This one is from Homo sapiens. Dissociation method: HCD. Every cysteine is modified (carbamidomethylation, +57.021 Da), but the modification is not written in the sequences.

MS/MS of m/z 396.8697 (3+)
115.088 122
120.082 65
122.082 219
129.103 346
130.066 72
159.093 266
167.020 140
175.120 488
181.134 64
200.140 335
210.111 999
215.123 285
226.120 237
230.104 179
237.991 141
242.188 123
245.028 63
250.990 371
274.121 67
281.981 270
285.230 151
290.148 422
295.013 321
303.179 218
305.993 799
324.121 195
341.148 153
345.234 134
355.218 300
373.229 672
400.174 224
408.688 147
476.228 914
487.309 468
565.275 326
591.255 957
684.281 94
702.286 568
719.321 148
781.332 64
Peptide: KLMPQDWDR 99%
Modifications: none
Chemical formula: C52H81N15O15S
Error: +9.7 ppm
Species: Homo sapiens
Stretches of unproven order: K1-L2
Identified fragments: W immonium at 159.093, y1 at 175.120, internal PQ at 226.120, y3-NH3²⁺ at 230.104, b2 at 242.188, y2 at 290.148, internal PQD at 341.148, a3 at 345.234, b3-H2O at 355.218, b3 at 373.229, y6-NH3²⁺ at 400.174, y6²⁺ at 408.688, y3 at 476.228, y4 at 591.255, y5-NH3 at 702.286, y5 at 719.321